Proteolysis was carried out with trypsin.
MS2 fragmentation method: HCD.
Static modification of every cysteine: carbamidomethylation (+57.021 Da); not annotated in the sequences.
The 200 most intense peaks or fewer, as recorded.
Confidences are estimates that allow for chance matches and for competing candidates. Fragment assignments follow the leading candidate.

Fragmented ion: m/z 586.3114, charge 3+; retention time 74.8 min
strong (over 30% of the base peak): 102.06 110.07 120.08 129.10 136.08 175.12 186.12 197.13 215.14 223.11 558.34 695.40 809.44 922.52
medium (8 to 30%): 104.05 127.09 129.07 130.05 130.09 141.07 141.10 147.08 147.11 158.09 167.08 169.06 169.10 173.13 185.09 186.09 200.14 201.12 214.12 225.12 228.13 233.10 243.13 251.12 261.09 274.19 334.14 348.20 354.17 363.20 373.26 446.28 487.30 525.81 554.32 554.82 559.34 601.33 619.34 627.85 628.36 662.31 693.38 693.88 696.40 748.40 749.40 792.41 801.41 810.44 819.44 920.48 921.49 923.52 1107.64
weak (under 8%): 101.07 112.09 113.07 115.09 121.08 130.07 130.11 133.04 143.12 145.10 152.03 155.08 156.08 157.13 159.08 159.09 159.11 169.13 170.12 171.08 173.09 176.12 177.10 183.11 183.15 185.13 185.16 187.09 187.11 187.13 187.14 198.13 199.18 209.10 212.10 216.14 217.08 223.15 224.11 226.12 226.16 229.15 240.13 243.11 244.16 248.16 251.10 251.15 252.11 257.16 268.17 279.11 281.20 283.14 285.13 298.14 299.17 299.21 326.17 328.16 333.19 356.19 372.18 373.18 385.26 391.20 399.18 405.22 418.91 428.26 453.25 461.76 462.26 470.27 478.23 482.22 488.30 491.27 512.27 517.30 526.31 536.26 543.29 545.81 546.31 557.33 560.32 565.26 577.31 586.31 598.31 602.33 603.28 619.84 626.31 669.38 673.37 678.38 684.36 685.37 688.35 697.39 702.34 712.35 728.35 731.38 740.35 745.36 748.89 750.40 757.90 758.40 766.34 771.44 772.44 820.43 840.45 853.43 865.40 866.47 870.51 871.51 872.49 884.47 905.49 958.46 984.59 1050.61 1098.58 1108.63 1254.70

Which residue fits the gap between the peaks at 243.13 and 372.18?
The residue mass of glutamate (E) is 129.04, which matches the gap of 129.05.

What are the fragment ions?
102.06 a1, 104.05 imm(M), 110.07 imm(H), 112.09 imm(R-NH3), 120.08 imm(F), 121.08 imm(F) iso1, 158.09 y1-NH3, 175.12 y1, 176.12 y1 iso1, 186.09 internal-AN, 186.12 internal-GK, 187.09 internal-AN iso1, 187.13 internal-GK iso1, 200.14 internal-LN-CO, 209.10 internal-HA, 214.12 internal-NV, 215.14 a2, 216.14 a2 iso1, 225.12 b2-H2O, 228.13 internal-LN, 233.10 internal-EM-CO, 243.13 b2, 251.12 internal-MF-CO, 252.11 internal-NH, 257.16 y2-NH3, 261.09 internal-EM, 274.19 y2, 279.11 internal-MF, 299.21 internal-GKL, 333.19 internal-FGK, 348.20 y6²⁺, 354.17 b3-H2O, 372.18 b3, 373.26 y3, 405.22 y7²⁺, 446.28 internal-FGKL, 453.25 y8-NH3²⁺, 461.76 y8²⁺, 462.26 y8²⁺ iso1, 470.27 y4-NH3, 487.30 y4, 488.30 y4 iso1, 517.30 y9-NH3²⁺, 525.81 y9²⁺, 526.31 y9²⁺ iso1, 545.81 y10-NH3²⁺, 546.31 y10-NH3²⁺ iso1, 554.32 y10²⁺, 554.82 y10²⁺ iso1, 558.34 y5, 559.34 y5 iso1, 586.31 prec³⁺, 619.34 y11-NH3²⁺, 619.84 y11-NH3²⁺ iso1, 627.85 y11²⁺, 628.36 y11²⁺ iso1, 693.38 y12²⁺, 693.88 y12²⁺ iso1, 695.40 y6, 696.40 y6 iso1, 748.89 y13-H2O²⁺, 757.90 y13²⁺, 758.40 y13²⁺ iso1, 792.41 y7-NH3, 809.44 y7, 810.44 y7 iso1, 905.49 y8-NH3, 922.52 y8, 923.52 y8 iso1, 1050.61 y9, 1107.64 y10, 1254.70 y11

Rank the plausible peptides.
ELEMFGKLNHANVVR - 99%

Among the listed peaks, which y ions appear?
y1, y2, y3, y4, y5, y6, y7, y8, y9, y10, y11, y12 and y13.

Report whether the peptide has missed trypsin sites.
It contains 1, located after K7.

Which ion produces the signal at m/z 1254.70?
The identity of the m/z 1254.70 peak is y11: the last 11 residues (FGKLNHANVVR), charge 1+.

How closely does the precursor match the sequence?
Calculated m/z 586.3103 implies an error of +1.9 ppm.